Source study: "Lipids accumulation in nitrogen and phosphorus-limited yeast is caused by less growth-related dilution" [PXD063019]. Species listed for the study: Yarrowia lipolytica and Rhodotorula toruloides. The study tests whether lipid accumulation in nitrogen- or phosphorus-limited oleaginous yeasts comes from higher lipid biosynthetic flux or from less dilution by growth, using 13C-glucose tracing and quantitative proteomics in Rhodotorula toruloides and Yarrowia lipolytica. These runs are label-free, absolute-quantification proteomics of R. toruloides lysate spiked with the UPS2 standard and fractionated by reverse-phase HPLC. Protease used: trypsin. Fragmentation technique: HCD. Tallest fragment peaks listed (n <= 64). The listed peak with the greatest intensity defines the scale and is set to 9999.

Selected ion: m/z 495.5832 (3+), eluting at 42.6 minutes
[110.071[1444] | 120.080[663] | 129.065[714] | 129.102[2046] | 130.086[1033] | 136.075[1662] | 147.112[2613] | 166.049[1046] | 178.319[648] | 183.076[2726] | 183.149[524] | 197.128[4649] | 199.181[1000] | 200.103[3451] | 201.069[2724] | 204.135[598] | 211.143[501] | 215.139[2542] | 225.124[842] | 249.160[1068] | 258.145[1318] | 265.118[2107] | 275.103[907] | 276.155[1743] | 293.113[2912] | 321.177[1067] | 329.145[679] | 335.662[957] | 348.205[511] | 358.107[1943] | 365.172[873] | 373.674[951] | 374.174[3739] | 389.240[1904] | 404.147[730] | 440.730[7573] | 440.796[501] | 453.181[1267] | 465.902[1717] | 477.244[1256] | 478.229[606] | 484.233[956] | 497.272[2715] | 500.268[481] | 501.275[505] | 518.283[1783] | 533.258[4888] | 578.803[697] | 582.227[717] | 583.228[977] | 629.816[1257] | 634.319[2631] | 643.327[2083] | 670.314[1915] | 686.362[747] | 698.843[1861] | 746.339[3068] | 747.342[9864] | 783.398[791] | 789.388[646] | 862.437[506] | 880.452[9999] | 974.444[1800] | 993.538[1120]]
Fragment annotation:
110.07	immonium H
129.10	y1-H2O
130.09	y1-NH3
136.08	immonium Y
147.11	y1
183.08	b2-NH3
183.15	internal LP-CO
200.10	b2
211.14	internal LP
265.12	internal EY-CO
275.10	internal EY-H2O
293.11	internal EY
321.18	y3
329.15	b3
335.66	y6++
348.21	internal PLH
440.73	y8++
497.27	y9++
533.26	y5
578.80	y10++
634.32	y11-H2O++
643.33	y11++
670.31	y6
698.84	y12-NH3++
783.40	y7
862.44	y8-H2O
880.45	y8
993.54	y9
Likeliest peptide: AQEYLPLHPDSSK (confident)
Mods: none
Molecular formula: C66H101N17O22
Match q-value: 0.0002
Neutral mass: 1483.728 Da
Residues the ladder does not order: A1-Q2, P9-D10